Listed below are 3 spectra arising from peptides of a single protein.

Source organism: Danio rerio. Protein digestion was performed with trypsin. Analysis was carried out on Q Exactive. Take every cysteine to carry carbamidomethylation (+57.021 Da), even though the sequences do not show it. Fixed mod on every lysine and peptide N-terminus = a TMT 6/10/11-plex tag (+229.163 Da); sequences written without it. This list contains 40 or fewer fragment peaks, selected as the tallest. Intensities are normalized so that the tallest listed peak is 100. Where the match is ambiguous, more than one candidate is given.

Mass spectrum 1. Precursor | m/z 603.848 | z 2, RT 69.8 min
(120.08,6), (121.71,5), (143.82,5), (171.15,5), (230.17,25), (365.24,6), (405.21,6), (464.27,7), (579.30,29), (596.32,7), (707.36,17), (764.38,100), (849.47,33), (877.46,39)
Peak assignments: 230.17 tag ion, 365.24 a1, 464.27 b2, 579.30 b3, 707.36 b4, 764.38 b5, 849.47 a6, 877.46 b6
Candidate sequences:
#1 YADQGLVVL (prob. 99%)

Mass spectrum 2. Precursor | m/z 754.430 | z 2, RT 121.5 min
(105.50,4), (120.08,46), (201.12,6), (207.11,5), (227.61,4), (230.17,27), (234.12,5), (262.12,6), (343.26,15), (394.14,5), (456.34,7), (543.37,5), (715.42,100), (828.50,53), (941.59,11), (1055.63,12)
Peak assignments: 120.08 immonium F, 201.12 y2-H2O, 230.17 tag ion, 234.12 int. NF-CO, 262.12 int. NF, 343.26 b1, 456.34 b2, 543.37 b3, 715.42 b5, 828.50 b6, 941.59 b7, 1055.63 b8
Candidate sequences:
#1 LLSGDLLNFSSL (prob. 99%)

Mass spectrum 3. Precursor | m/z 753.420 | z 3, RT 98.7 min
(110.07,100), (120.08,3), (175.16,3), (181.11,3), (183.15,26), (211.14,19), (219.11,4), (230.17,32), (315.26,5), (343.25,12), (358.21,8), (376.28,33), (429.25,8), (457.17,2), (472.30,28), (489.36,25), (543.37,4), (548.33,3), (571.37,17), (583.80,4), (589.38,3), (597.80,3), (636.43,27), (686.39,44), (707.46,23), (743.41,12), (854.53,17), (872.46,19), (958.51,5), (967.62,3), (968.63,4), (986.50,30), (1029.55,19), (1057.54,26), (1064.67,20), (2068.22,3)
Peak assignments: 110.07 immonium H, 120.08 immonium F, 183.15 int. PL-CO, 211.14 int. PL, 219.11 int. FA, 230.17 tag ion, 315.26 a1, 343.25 b1, 358.21 int. PLF, 376.28 y1, 429.25 int. PLFA, 472.30 b2, 489.36 y2, 543.37 a3, 571.37 b3, 597.80 b9^2, 636.43 y3, 686.39 b4, 707.46 y4, 743.41 b5, 854.53 y5, 872.46 b6, 958.51 y15^2, 967.62 y6, 968.63 y6 isotope, 986.50 b7, 1029.55 a8, 1057.54 b8, 1064.67 y7
Candidate sequences:
#1 LEVN[+0.9840]GENAHPLFAFLK (prob. 99%)

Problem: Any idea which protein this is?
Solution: Glutathione peroxidase (gpx1a, A0A8M1N370).

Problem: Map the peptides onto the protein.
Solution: LLSGDLLNFSSL (15-26), YADQGLVVL (57-65), LEVNGENAHPLFAFLK (106-121).

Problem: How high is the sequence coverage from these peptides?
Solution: The covered part amounts to 37 of 191 residues (19%).